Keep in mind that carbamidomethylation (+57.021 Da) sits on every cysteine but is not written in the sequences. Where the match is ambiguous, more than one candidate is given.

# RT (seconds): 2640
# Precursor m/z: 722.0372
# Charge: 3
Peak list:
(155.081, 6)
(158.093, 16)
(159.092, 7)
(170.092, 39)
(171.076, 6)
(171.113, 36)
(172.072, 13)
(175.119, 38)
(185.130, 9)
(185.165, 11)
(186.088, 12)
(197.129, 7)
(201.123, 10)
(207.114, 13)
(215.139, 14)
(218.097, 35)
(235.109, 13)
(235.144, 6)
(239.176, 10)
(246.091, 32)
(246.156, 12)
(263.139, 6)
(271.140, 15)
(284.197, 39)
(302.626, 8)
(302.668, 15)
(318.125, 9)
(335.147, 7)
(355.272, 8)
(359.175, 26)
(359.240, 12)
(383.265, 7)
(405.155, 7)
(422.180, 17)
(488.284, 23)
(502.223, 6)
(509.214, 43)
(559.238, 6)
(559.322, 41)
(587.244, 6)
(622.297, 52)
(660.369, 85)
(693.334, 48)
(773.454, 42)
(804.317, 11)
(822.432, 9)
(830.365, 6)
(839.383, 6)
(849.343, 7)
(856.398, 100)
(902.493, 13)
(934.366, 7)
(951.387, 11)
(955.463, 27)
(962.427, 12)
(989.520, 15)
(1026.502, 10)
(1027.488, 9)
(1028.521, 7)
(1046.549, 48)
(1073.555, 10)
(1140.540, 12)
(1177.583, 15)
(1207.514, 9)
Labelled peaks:
- y6, 660.369
- y10, 1046.549
- y7, 773.454
- y5, 559.322
- b3, 284.197
- y1, 175.119
- b2, 171.113
- y4, 488.284
- y1-NH3, 158.093
- y11, 1177.583
- y9, 989.520
- y8, 902.493
- y2, 246.156
- y3, 359.240
- b9-H2O, 822.432
- a4, 355.272
- b4, 383.265
Suggested sequence: VALVTDGPSFMGSEITAELAR
Confidence: near certain
Mods: none
Molecular formula: C94H154N24O32S
Mass error: +0.7 ppm
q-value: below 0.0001
Species: Echinococcus multilocularis
Neutral mass: 2163.090 Da

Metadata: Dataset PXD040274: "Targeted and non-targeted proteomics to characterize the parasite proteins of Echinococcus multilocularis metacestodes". Sample: Echinococcus multilocularis. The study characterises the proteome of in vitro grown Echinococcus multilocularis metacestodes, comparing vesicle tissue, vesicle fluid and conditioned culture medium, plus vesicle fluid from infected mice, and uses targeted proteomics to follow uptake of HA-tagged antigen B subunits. Conditions of this sample: material: metacestode vesicle tissue; method: nanoLC C18, Q Exactive, data-dependent label-free. The proteins had been digested by trypsin. Fragmentation by HCD.